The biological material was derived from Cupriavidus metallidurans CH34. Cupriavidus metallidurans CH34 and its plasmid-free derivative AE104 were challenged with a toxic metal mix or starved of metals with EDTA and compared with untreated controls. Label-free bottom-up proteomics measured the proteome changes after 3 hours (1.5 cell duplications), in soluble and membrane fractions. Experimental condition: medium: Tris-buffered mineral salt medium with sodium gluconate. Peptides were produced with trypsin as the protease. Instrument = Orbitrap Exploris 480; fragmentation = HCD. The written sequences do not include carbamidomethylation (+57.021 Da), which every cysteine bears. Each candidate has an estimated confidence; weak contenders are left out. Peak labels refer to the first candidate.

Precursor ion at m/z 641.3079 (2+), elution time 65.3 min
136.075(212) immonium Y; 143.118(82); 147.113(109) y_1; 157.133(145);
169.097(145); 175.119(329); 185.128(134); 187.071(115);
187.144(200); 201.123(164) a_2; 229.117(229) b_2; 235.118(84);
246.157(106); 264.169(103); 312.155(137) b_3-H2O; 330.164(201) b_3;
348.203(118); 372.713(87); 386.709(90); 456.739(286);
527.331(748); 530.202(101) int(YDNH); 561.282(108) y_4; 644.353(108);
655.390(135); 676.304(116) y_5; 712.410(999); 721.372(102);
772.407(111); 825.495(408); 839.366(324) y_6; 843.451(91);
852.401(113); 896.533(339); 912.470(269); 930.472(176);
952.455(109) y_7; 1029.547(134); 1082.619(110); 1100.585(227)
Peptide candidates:
* IDTLYDNHYK, near certain, 99%
Modified residues: none
Formula: C58H84N14O19
Calculated mass: 1280.6037 Da
Precursor mass error: -1.9 ppm
Intensity explained: 23%
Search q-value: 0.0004
Source protein: 5-methyltetrahydropteroyltriglutamate-homocysteine methyltransferase (metE, Q1LD42)
Protein positions: 138-147
Organism: Cupriavidus metallidurans
Specificity: one end was not made by the enzyme
Residues whose order the peaks leave open: I1-D2, N7-Y9